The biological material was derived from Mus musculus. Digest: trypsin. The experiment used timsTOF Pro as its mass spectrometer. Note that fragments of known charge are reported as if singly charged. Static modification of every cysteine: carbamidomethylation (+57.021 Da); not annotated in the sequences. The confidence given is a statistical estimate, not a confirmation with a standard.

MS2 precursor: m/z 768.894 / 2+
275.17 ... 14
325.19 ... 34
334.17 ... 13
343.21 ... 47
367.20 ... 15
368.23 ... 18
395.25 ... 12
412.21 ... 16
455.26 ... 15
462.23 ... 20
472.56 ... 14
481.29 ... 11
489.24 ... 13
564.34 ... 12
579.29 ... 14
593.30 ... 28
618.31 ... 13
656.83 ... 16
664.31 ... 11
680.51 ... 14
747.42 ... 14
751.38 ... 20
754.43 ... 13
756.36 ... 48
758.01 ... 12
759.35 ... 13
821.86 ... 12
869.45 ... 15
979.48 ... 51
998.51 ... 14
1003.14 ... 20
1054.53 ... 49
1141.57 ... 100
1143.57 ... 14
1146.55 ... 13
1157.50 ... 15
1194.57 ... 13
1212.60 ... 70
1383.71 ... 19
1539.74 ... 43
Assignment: GPGLASGQLYSYPAR (0.99)
Molecular formula: C69H105N19O21 | Monoisotopic mass: 1535.7732 Da | Matched intensity: 48% | Bond coverage: 7 of 14 | Source protein: Zinc finger protein ubi-d4 (Dpf2, Q61103) | Residues: 63-77 | Taxon: Mus musculus | Measured neutral mass: 1535.773 Da | Residues whose order the peaks leave open: G1-L4, G7-Q8, S11-Y12, P13-R15
Fragment assignments:
mz,ion
343.21,y3 +PAR
593.30,y5 +SY
756.36,y6 +Y
869.45,y7 +L
1054.53,y9 +GQ
1141.57,y10 +S
1212.60,y11 +A
325.19,b4
1194.57,b12
489.24,y4-NH3
462.23,GQLY internal